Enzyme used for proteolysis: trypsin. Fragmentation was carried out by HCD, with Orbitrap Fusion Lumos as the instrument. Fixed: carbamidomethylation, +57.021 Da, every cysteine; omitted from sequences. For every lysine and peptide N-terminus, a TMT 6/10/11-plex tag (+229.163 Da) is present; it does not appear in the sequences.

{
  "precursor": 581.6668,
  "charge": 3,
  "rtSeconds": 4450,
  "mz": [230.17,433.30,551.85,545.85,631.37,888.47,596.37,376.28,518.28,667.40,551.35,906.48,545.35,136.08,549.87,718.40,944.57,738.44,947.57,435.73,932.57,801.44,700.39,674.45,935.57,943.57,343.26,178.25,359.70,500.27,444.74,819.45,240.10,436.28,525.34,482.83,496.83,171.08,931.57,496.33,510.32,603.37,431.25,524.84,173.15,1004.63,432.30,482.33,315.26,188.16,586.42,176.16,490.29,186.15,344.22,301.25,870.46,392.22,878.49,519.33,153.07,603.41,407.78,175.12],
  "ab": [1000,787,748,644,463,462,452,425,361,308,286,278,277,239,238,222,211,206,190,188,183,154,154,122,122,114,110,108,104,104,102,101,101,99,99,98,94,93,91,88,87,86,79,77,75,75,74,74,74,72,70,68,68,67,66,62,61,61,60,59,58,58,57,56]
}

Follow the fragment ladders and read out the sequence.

The precursor ion at m/z 581.6668 carries charge 3+, so its neutral mass is 1741.979 Da.

y ladder (C-terminus first), start = water + proton (19.018):
y1 376.28: +357.26 = K(+229.16)
y2 433.30: +57.02 = G
y3 596.37: +163.07 = Y
y4 667.40: +71.03 = A
y5 738.44: +71.04 = A
Final y -> MH+: 1004.55 = a stretch that the mass alone does not identify

b series, N-terminal end first, starting from the mass of a proton (1.007):
b1 344.22: +343.21 = N with the terminal +229.16
b2 431.25: +87.03 = S
b3 518.28: +87.03 = S
b4 631.37: +113.09 = L/I
b5 718.40: +87.03 = S
b6 819.45: +101.05 = T
b7 906.48: +87.03 = S

Across the two ladders, b 906.48 to the complement of y 738.44: 99.07 = V

The sequence assigned to this spectrum is NSSLSTSVAAYGK, and its computed mass is 1741.962 Da. The steps do not tell L from I, so the letters chosen there are not shown by the ladders.

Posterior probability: 99%
Annotation:
  136.08 imm. Y
  230.17 intact tag
  344.22 b1
  376.28 y1
  431.25 b2
  433.30 y2
  490.29 a3
  500.27 b3-H2O
  518.28 b3
  596.37 y3
  603.37 a4
  631.37 b4
  667.40 y4
  700.39 y12++
  718.40 b5
  738.44 y5
  801.44 b6-H2O
  819.45 b6
  878.49 a7
  888.47 b7-H2O
  906.48 b7